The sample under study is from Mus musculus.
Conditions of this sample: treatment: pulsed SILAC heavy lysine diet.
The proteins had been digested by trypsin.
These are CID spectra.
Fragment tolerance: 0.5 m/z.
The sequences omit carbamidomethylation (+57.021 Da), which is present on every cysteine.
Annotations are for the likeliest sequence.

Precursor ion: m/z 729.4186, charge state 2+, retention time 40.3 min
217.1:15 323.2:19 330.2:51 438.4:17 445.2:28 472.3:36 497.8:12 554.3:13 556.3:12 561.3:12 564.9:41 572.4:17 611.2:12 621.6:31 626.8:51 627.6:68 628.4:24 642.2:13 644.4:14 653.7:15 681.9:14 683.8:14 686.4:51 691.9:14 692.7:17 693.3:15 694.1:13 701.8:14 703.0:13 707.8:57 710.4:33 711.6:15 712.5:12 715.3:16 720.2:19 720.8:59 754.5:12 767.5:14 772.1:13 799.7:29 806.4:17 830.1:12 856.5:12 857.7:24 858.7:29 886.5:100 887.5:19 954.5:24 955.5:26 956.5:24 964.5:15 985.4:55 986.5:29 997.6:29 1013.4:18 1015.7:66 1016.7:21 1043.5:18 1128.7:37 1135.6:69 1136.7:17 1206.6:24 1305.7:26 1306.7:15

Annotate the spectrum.
y3 +AVK(+6.02) (323.2) | y4 +D (438.4) | y6 +NK(+6.02) (686.4) | y7 +L (799.7) | y8 +S (886.5) | y9 +E (1015.7) | y10 +L (1128.7) | y10++ (564.9) | y11++ +L (621.6) | b2 +SE (217.1) | b3 +L (330.2) | b10 (1135.6) | b11 +A (1206.6) | b12 +V (1305.7) | y9-H2O (997.6) | b5-H2O (554.3) | b7-H2O (754.5) | y5 or b5 (572.4) | precursor-H2O++ (720.8) | y8 13C (887.5) | y9 13C (1016.7) | b10 13C (1136.7) | b12 13C (1306.7)

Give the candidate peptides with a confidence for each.
- SELLESLNK(+6.02)DAVK(+6.02), 0.99

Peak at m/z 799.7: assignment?
What appears at m/z 799.7 is y7, namely the last 7 residues (LNKDAVK), charge 1+.

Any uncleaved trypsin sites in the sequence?
No, none.

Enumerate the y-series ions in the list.
y3, y4, y6, y7, y8, y9, y10 and y11.